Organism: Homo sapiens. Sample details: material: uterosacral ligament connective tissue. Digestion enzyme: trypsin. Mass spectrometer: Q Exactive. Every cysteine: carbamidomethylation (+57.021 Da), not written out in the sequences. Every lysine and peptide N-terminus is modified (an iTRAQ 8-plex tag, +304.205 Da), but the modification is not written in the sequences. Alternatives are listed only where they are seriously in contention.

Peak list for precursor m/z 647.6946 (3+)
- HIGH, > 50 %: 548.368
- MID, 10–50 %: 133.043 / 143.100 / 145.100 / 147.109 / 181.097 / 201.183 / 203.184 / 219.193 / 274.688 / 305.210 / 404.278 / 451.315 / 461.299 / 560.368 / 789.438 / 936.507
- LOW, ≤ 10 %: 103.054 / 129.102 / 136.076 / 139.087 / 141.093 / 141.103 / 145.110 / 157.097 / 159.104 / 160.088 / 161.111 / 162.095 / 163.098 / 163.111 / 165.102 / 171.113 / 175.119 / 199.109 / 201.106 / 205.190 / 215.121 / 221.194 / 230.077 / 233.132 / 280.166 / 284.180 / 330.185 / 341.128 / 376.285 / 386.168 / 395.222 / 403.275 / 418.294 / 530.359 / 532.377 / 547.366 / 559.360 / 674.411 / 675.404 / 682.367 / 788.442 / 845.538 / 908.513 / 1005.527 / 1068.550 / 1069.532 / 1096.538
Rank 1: VGVNDFCPTVPK (confident, 99%)
Precursor mass error: -1.6 ppm | Share of listed intensity explained: 62% | Backbone bonds with an ion: 9 of 11 | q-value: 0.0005 | Source protein: Asporin (ASPN, Q9BXN1) | Residues: 327-338 | Residues the ladder does not order: P8-V10
Explained peaks: 451.315 = y1, 548.368 = y2, 274.688 = y2^2, 845.538 = y5, 404.278 = b1, 461.299 = b2, 560.368 = b3, 674.411 = b4, 789.438 = b5, 936.507 = b6, 1096.538 = b7, 530.359 = y2-H2O, 376.285 = a1, 532.377 = a3, 908.513 = a6, 129.102 = internal GV-CO, 157.097 = internal GV, 171.113 = internal PT-CO, 181.097 = internal PT-H2O, 199.109 = internal PT, 230.077 = internal ND, 386.168 = internal GVND, 133.043 = imm C(cam), 305.210 = tag ion